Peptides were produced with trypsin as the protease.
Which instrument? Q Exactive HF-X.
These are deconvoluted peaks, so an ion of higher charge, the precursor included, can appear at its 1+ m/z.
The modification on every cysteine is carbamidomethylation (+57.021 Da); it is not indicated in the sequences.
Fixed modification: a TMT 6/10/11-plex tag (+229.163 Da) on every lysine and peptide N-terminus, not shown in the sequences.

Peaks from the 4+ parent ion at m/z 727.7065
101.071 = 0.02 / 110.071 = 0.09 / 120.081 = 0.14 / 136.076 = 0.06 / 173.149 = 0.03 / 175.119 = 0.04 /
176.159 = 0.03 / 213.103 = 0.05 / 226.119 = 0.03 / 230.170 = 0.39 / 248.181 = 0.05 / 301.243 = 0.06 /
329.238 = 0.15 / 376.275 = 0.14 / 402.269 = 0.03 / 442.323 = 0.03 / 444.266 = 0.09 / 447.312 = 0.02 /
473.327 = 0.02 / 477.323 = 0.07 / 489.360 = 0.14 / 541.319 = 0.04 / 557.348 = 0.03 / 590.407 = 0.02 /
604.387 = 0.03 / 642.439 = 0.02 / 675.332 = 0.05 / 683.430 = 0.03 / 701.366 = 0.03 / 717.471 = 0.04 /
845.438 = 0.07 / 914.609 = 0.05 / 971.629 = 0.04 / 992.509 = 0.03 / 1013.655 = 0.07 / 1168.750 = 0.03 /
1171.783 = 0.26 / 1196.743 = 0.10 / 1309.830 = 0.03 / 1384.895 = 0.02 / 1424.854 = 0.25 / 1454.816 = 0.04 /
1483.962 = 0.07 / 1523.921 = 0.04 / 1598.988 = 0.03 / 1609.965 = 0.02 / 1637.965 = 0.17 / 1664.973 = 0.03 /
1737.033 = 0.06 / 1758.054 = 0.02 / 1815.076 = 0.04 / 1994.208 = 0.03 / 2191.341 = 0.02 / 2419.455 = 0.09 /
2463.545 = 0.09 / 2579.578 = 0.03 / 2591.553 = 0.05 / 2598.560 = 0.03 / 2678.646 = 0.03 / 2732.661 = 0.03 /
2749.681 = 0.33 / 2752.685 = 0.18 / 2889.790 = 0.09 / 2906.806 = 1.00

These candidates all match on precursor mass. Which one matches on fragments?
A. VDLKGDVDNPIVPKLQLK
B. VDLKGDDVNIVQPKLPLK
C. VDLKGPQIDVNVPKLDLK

It's C: VDLKGPQIDVNVPKLDLK. Matching b and y ions: 11 for A, 10 for B and 23 for C.

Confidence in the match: 99%
Labelled peaks:
- 376.275: y1
- 489.360: y2
- 604.387: y3
- 717.471: y4
- 1171.783: y6
- 1384.895: y8
- 1483.962: y9
- 1598.988: y10
- 1994.208: y14
- 2579.578: y17
- 329.238: b1
- 444.266: b2
- 557.348: b3
- 914.609: b4
- 971.629: b5
- 1196.743: b7
- 1309.830: b8
- 1424.854: b9
- 1523.921: b10
- 1637.965: b11
- 1737.033: b12
- 2191.341: b14
- 2419.455: b16
- 301.243: a1
- 1168.750: a7
- 1609.965: a11
- 683.430: internal-PKLD
- 101.071: immonium Q
- 230.170: intact tag